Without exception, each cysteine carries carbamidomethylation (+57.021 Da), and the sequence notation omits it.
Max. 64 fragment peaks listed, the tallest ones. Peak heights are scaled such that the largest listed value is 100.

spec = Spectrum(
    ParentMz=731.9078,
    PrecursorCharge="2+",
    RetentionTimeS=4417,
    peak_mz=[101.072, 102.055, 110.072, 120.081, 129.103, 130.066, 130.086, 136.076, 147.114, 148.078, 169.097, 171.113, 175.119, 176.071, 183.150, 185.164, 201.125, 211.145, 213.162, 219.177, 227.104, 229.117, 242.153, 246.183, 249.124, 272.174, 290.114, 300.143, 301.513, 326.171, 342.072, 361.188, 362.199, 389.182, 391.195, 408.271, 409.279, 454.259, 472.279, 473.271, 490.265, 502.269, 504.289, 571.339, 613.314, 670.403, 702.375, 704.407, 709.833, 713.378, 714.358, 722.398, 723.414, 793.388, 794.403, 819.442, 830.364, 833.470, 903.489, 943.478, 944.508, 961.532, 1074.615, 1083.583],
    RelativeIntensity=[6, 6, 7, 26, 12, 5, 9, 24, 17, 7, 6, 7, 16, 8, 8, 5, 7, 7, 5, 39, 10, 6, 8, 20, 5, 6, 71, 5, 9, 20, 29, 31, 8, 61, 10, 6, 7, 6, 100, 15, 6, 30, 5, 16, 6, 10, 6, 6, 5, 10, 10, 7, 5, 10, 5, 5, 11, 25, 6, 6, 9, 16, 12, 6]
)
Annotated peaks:
immonium Q	101.07
immonium E	102.06
immonium F	120.08
y1-H2O	129.10
y1-NH3	130.09
immonium Y	136.08
y1	147.11
a1	148.08
b1	176.07
VL-CO internal	185.16
EV-CO internal	201.13
VL internal	213.16
PE internal	227.10
EV internal	229.12
y2	246.18
b2	290.11
VPE internal	326.17
a3	361.19
b3	389.18
QYV internal	391.20
y4-H2O	454.26
y4	472.28
QYVV internal	490.27
b4	502.27
y5	571.34
y6	670.40
b6	793.39
y7	833.47
y8-NH3	944.51
y8	961.53
y9	1074.62
First choice: [Formyl]-FNVLQYVVPEVK (probable)
Mods: formylation on the N-terminus
Elemental formula: C70H107N15O19
Theoretical neutral mass: 1461.7868 Da
Bond coverage: 10 of 11
Species: Homo sapiens
Neutral mass: 1461.801 Da
Order taken from the database: P9-E10

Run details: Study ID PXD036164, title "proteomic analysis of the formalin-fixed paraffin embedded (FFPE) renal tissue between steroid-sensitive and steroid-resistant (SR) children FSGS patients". The biological material was derived from Homo sapiens. Recorded for this sample: material: kidney biopsy, formalin-fixed paraffin-embedded; clinical group: focal segmental glomerulosclerosis (children). Proteins were proteolysed with trypsin. Acquisition: HCD on Q Exactive HF.